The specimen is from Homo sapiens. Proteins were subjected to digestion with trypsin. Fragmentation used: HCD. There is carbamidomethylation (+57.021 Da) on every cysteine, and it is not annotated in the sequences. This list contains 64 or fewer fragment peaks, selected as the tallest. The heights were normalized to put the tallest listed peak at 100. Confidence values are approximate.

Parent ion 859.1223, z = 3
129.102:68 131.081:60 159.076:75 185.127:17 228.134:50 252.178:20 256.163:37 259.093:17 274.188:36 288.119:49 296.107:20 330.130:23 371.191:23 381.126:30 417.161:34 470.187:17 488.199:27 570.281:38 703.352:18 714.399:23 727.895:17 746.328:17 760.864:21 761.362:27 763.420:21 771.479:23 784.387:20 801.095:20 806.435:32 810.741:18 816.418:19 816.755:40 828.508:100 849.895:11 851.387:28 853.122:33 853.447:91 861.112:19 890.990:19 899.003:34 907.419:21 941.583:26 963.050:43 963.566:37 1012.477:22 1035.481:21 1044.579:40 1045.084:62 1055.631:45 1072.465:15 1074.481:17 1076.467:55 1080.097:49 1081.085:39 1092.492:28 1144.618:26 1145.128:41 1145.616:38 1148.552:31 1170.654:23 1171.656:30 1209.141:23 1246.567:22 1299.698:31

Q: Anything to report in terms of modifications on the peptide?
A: The answer is no.

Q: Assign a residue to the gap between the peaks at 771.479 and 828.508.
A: gap=57.029; residue=glycine (G); residue mass=57.021

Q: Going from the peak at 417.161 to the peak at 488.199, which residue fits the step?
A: With a residue mass of 71.037, alanine (A) matches the gap of 71.038.

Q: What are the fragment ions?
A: 771.479 y6, 828.508 y7, 941.583 y8, 1055.631 y9, 1170.654 y10, 1299.698 y11, 714.399 y12^2, 899.003 y15^2, 963.050 y16^2, 1044.579 y17^2, 1080.097 y18^2, 1144.618 y19^2, 763.420 y19^3, 1209.141 y20^2, 806.435 y20^3, 159.076 b2, 288.119 b3, 417.161 b4, 488.199 b5, 907.419 b8, 1035.481 b9, 1148.552 b10, 703.352 b12^2, 760.864 b13^2, 129.102 y1-H2O, 470.187 b5-H2O, 131.081 a2, 853.122 precursor-H2O^3, 853.447 precursor-NH3^3, 228.134 int. NI, 259.093 int. EE, 330.130 int. AEE, 761.362 b13^2 M+1, 1045.084 y17^2 M+1, 1145.128 y19^2 M+1, 1171.656 y10 M+1

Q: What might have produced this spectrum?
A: SAEEAYKQQIKEDNIGNQLLRK
Assignment confidence: 0.99